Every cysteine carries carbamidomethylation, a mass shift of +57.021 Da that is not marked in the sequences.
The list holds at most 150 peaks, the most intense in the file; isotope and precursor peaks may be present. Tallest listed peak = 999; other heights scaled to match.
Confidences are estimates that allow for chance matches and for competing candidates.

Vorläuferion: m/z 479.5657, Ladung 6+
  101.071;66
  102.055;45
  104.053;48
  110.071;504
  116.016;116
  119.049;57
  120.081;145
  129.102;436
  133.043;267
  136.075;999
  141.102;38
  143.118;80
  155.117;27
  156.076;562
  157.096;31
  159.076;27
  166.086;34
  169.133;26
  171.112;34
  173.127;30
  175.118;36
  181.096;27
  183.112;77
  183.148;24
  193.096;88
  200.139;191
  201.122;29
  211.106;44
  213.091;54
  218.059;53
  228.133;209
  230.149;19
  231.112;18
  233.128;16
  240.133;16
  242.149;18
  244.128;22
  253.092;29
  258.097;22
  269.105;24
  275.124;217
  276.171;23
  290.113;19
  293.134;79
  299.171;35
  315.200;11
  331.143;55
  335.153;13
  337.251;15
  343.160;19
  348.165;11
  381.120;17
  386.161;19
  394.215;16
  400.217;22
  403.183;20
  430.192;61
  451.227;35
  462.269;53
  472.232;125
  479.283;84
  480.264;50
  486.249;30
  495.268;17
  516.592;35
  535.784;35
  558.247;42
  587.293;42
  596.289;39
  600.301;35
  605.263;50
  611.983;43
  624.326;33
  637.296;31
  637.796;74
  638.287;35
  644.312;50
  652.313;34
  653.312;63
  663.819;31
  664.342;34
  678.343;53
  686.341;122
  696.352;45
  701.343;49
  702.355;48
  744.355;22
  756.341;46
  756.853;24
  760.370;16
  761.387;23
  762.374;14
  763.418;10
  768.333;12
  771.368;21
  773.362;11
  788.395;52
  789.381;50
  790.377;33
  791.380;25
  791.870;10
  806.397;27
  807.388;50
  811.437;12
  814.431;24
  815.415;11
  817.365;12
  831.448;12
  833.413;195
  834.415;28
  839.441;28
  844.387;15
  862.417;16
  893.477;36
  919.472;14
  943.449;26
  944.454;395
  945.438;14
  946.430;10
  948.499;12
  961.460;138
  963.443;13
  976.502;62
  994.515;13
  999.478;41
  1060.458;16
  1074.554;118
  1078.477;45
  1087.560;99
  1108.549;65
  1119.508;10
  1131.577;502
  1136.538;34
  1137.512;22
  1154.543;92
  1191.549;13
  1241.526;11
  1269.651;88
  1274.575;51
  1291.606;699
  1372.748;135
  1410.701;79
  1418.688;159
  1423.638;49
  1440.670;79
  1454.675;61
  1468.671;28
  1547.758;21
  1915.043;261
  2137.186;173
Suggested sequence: INLDKETKTGTCGYCGLQFKQHHH
Certainty: very strong, 99%
Calculated monoisotopic mass: 2871.3545 Da; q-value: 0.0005; Taxon: Mus musculus; Neutral mass: 2871.351 Da; Residues whose order the peaks leave open: I1-N2, L3-T7, K8-C12, L17-Q18
What each peak is:
imm Q: 101.071
imm E: 102.055
imm H: 110.071
imm F: 120.081
imm C(cam): 133.043
imm Y: 136.075
GL-CO internal: 143.118
y1: 156.076
TG internal: 159.076
GL internal: 171.112
a2: 200.139
b2-NH3: 211.106
CG internal: 218.059
b2: 228.133
TK internal: 230.149
LQ internal: 242.149
DK internal: 244.128
y2-H2O: 275.124
FK internal: 276.171
y2: 293.134
GLQ internal: 299.171
CGL internal: 331.143
NLD internal: 343.160
CGY internal: 381.120
QHH internal: 403.183
y3: 430.192
y4: 558.247
y10-NH3^2: 637.796
y5: 686.341
b6-NH3: 696.352
y12^2: 756.341
b7: 814.431
y6: 833.413
y6+i: 834.415
y7-NH3: 944.454
y8: 1074.554
y9: 1131.577
y10-NH3: 1274.575
y10: 1291.606
b13: 1418.688
y11: 1454.675

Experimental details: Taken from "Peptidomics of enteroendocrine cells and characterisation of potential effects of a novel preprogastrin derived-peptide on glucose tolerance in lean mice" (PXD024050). The sample was sourced from Mus musculus. The peptides were measured without protease digestion. MS instrument: Q Exactive.